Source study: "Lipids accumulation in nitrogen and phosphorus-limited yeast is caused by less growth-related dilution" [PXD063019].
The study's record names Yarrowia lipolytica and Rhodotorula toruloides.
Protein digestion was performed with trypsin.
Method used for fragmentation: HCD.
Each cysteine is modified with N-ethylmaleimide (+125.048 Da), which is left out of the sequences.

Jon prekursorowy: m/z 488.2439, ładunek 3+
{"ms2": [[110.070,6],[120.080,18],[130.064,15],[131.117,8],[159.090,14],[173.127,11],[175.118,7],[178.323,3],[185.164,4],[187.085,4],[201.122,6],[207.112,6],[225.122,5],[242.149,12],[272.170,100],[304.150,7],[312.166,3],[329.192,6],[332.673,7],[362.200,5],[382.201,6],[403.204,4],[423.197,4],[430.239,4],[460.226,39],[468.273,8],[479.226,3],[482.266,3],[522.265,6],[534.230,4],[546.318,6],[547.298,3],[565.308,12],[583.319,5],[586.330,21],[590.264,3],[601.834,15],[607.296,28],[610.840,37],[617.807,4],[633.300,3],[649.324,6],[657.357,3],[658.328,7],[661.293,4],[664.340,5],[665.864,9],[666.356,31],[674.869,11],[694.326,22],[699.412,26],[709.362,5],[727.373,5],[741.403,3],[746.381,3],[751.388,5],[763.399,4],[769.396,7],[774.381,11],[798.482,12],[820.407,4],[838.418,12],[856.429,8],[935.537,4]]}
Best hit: EVRPTWSFGNNR
Estimated probability: 0.99
Runners-up: none
Molecular formula: C64H95N21O19
Error: -1.0 ppm
Cleavages seen: 7 of 11
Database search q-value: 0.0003
Neutral mass: 1461.710 Da
Specificity: one end was not made by the enzyme
Order not fixed by the main ion series: E1-V2, R3-T5
Assigned peaks: 120.080 immonium F, 159.090 immonium W, 175.118 y_1, 201.122 a_2, 304.150 y_5++, 403.204 y_3, 460.226 y_4, 565.308 b_5-H2O, 583.319 b_5, 590.264 y_5-NH3, 607.296 y_5, 617.807 y_10++, 694.326 y_6, 741.403 a_6, 751.388 b_6-H2O, 769.396 b_6, 838.418 b_7-H2O, 856.429 b_7